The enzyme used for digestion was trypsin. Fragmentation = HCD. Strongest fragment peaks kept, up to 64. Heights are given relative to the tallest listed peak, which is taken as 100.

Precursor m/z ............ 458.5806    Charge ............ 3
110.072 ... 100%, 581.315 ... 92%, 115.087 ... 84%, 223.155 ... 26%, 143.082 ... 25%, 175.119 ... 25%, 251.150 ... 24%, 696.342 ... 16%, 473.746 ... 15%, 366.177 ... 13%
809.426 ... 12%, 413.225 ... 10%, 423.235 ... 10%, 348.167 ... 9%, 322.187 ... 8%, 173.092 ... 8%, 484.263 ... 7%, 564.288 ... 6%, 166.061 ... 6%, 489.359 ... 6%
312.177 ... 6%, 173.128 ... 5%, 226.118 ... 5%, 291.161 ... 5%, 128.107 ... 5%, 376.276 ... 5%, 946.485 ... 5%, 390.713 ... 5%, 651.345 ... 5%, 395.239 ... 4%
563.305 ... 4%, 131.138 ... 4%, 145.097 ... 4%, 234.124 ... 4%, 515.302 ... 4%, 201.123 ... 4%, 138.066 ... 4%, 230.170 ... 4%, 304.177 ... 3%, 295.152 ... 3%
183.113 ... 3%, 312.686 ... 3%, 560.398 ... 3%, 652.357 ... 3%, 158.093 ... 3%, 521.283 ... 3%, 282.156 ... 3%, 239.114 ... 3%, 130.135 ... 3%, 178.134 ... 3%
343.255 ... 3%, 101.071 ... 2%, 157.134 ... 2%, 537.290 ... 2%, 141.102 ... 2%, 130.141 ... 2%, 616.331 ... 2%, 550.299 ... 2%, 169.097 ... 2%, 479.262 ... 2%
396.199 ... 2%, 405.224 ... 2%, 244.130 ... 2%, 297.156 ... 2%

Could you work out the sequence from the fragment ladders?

Given a precursor m/z of 458.5806 and a charge of 3+, the neutral mass equals 1372.720 Da.

y series, reading in from the C-terminus, initial value water plus a proton (19.018):
y1 175.119: +156.101 = R
y2 312.177: +137.058 = H
y3 413.225: +101.048 = T
y4 484.263: +71.038 = A
y5 581.315: +97.052 = P
y6 696.342: +115.027 = D
y7 809.426: +113.084 = L/I
y8 946.485: +137.059 = H
The last y ion falls 427.24 short of MH+, which corresponds to an unread stretch

The b series goes from the N-terminus, and its starting value is a proton (1.007):
b? 143.082: +142.075 = a mass that would fit A + A
b? 244.130: +101.048 = T

b 244.130 plus y 946.485 differs from the neutral mass plus two protons by 184.12 = a gap that may be A + L/I (this step gives no order)

Sequence with mass gaps: [gap 142.075]T[gap 184.12]HLDPATHR. L stands for leucine or isoleucine, which have the same mass.

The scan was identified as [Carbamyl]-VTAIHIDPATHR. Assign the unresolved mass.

[Carbamyl]-V accounts for the 142.075 gap (calc. 142.074).
AI accounts for the 184.12 gap (calc. 184.121).
Peptide mass: 1372.721 Da (calculated).

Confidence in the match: confident
Peak identities:
m/z 175.12: y1
m/z 312.18: y2
m/z 413.23: y3
m/z 484.26: y4
m/z 581.32: y5
m/z 291.16: y5^2+
m/z 696.34: y6
m/z 809.43: y7
m/z 946.49: y8
m/z 473.75: y8^2+
m/z 616.33: y11^2+
m/z 143.08: b1
m/z 244.13: b2
m/z 158.09: y1-NH3
m/z 295.15: y2-NH3
m/z 396.20: y3-NH3
m/z 234.12: y4-NH3^2+
m/z 563.31: y5-H2O
m/z 564.29: y5-NH3
m/z 282.16: y5-H2O^2+
m/z 521.28: y9-H2O^2+
m/z 226.12: b2-H2O
m/z 297.16: b3-H2O
m/z 115.09: a1
m/z 141.10: internal PA-CO
m/z 145.10: internal TA-CO
m/z 169.10: internal PA
m/z 173.09: internal TA
m/z 223.16: internal IH-CO
m/z 239.11: internal TH
m/z 251.15: internal IH
m/z 322.19: internal AIH
m/z 366.18: internal HID
m/z 423.24: internal TAIH
m/z 479.26: internal IHID
m/z 110.07: imm(H)